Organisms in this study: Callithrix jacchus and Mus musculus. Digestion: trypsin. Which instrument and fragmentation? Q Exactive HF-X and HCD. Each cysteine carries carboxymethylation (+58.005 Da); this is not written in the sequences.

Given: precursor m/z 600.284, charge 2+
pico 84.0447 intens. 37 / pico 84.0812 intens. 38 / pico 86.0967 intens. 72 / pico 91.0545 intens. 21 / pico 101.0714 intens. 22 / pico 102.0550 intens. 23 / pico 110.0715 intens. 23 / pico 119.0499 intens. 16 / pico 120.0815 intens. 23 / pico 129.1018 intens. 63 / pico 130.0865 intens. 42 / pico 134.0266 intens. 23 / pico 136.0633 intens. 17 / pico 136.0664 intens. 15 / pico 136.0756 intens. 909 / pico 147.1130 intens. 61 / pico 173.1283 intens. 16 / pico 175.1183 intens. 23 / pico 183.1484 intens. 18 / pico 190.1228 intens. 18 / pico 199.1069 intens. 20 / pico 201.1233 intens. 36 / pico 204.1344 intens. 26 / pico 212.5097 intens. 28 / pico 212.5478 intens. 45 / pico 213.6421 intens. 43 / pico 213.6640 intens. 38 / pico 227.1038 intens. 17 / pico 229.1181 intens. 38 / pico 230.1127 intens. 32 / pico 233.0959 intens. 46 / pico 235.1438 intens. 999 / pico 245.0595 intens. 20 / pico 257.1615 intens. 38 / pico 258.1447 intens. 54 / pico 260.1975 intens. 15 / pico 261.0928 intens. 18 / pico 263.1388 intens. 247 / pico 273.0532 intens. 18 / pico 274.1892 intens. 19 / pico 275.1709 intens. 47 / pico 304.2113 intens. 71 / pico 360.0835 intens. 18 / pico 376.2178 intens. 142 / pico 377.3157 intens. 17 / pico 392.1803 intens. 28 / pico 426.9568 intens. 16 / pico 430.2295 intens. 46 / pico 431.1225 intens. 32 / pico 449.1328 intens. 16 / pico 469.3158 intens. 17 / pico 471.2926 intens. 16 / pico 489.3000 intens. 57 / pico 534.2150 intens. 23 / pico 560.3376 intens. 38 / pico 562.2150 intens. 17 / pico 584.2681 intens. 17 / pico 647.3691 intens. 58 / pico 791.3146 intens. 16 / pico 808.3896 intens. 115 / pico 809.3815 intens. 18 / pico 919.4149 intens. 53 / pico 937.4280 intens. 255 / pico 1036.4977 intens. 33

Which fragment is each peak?
imm E-H2O at 84.0447; imm K-NH3 at 84.0812; imm L/I at 86.0967; imm Q at 101.0714; imm E at 102.0550; y1-H2O at 129.1018; y1-NH3 at 130.0865; imm Y at 136.0756; y1 at 147.1130; int(VE-CO) at 201.1233; int(VE) at 229.1181; int(TQ) at 230.1127; a2 at 235.1438; y2-H2O at 257.1615; y2-NH3 at 258.1447; b2 at 263.1388; y2 at 275.1709; y3 at 376.2178; b3 at 392.1803; int(ECSA) at 449.1328; y4-H2O at 471.2926; y4 at 489.3000; y5 at 560.3376; y6 at 647.3691; y7 at 808.3896; y8-H2O at 919.4149; y8 at 937.4280; y9 at 1036.4977

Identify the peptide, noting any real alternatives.
YVECSALTQK, 99%

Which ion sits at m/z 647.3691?
The peak at m/z 647.3691 belongs to y6, i.e. the last 6 residues (SALTQK), charge 1+.

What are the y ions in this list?
y1, y2, y3, y4, y5, y6, y7, y8 and y9.

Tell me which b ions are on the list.
b2 and b3.

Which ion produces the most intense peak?
m/z 235.1438 corresponds to a2, i.e. the first 2 residues (YV), charge 1+, minus CO.